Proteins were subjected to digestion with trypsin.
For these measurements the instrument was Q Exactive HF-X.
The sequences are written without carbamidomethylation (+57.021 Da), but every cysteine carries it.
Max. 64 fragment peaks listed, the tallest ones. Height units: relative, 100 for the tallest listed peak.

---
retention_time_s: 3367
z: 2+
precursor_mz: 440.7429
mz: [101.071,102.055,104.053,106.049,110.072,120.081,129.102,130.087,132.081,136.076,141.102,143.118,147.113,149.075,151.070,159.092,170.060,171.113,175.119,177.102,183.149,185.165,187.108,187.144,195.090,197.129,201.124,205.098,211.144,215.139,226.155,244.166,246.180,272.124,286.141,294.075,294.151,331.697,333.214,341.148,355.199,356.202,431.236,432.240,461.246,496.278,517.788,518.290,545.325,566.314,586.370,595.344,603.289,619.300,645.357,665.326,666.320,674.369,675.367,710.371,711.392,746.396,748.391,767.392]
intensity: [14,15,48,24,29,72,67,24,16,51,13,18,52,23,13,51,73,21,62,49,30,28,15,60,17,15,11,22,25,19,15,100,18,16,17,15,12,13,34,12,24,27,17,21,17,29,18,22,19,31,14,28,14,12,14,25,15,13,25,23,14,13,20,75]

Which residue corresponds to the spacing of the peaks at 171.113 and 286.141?
The difference is 115.028, which corresponds to aspartate (D), residue mass 115.027.

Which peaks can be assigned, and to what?
129.102 y1-18
130.087 y1-17
136.076 immonium Y
143.118 a2
147.113 y1
171.113 b2
246.180 y2
272.124 int(GDV)
286.141 b3
333.214 y3
496.278 y4
595.344 y5
710.371 y6
767.392 y7

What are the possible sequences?
LGDVYSVK
Assignment confidence: firm, 99%

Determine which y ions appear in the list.
y1, y2, y3, y4, y5, y6 and y7.

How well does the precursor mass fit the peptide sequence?
The error is +1.2 ppm relative to the theoretical m/z of 440.7424.

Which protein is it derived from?
Hemoglobinase (DPMN_087497, A0A9D4QWF3, Dreissena polymorpha), residues 231 to 238.

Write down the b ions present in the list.
b2 and b3.